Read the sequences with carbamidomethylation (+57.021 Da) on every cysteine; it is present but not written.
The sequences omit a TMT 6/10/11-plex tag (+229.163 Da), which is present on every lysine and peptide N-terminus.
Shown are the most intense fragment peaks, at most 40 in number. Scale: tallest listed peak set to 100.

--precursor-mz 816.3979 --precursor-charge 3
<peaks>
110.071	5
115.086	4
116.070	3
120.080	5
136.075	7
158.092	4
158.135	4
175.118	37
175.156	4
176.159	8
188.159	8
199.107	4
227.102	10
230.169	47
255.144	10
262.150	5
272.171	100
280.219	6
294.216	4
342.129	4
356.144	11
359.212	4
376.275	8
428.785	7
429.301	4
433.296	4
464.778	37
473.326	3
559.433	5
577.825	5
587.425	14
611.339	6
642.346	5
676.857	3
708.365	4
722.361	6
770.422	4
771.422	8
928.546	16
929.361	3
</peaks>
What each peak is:
mz,ion
136.075,immonium Y
158.092,y1-NH3
175.118,y1
199.107,internal PE-CO
227.102,internal PE
230.169,whole tag
255.144,y2-NH3
272.171,y2
294.216,b1^2+
342.129,internal PED
356.144,internal PEE
464.778,b4^2+
559.433,a1
577.825,b6^2+
587.425,b1
642.346,b7^2+
722.361,b8^2+
928.546,b4
Top candidate: KPEDPEECPEEVYDPR
Certainty: 0.90
Modifications: only the fixed ones | Mass error: -0.4 ppm | Explained intensity: 74% | Precursor neutral mass: 2446.172 Da | Stretches of unproven order: P2-D4, P5-E6, P9-D14

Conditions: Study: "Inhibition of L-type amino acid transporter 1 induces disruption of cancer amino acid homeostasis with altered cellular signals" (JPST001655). The sample originates from Homo sapiens. Sample details: material: biliary tract cancer cells; strain: KKU-055; time: 30 min; extract: Fe(III)-IMAC phosphopeptide enrichment. Proteolytic enzyme: trypsin. What were the spectra measured on? Q Exactive.